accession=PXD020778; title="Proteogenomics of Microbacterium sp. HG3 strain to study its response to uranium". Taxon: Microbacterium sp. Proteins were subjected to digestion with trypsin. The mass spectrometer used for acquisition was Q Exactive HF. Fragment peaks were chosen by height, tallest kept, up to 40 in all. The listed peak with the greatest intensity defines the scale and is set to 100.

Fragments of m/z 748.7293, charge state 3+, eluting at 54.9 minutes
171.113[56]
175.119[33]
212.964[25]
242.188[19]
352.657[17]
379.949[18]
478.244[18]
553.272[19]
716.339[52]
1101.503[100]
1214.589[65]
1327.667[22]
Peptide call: GILKPGDHVLLGNDVYGGTYR
Probability: 90%
Molecular formula: C101H158N28O30
Precursor mass error: -1.7 ppm
Cleavages seen: 7 of 20
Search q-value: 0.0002
Residues whose order the peaks leave open: G1-I2, L3-V9, G12-V15, G17-Y20
Annotation: 171.113 (b2) | 175.119 (y1) | 242.188 (LK internal) | 478.244 (y4-H2O) | 553.272 (y5) | 716.339 (y6) | 1101.503 (y10) | 1214.589 (y11) | 1327.667 (y12)